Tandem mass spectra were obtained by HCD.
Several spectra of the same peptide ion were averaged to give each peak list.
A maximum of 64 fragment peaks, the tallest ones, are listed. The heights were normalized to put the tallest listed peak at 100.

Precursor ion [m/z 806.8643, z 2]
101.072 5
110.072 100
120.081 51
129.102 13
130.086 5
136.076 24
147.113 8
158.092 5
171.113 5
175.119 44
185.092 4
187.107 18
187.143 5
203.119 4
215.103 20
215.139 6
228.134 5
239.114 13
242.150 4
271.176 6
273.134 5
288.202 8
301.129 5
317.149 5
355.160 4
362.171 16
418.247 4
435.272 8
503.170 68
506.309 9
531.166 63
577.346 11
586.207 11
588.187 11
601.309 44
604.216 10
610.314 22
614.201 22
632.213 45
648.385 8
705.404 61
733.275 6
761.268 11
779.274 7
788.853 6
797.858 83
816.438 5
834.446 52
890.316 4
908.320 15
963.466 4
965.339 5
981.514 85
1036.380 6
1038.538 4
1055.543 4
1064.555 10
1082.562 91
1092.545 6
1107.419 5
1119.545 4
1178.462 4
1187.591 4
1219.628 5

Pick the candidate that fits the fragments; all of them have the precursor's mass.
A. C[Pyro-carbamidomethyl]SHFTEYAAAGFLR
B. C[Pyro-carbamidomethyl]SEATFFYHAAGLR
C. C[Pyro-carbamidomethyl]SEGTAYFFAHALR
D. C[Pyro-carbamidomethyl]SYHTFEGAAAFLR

Answer: D

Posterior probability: 99%
Annotated peaks: Imm-H = 110.072 | Imm-F = 120.081 | Imm-Y = 136.076 | y1-NH3 = 158.092 | y1 = 175.119 | internal HT = 239.114 | y2-NH3 = 271.176 | internal YH-CO = 273.134 | y2 = 288.202 | internal YH = 301.129 | y3-NH3 = 418.247 | y3 = 435.272 | a4 = 503.170 | y4 = 506.309 | b4 = 531.166 | y5 = 577.346 | y11-H2O^2 = 601.309 | a5 = 604.216 | y11^2 = 610.314 | b5-H2O = 614.201 | b5 = 632.213 | y6 = 648.385 | y7 = 705.404 | b6-H2O = 761.268 | b6 = 779.274 | p-H2O^2 = 797.858 | y8-H2O = 816.438 | y8 = 834.446 | b7-H2O = 890.316 | b7 = 908.320 | b8 = 965.339 | y9 = 981.514 | b9 = 1036.380 | y10-H2O = 1064.555 | y10 = 1082.562 | b10 = 1107.419 | b11 = 1178.462 | y11 = 1219.628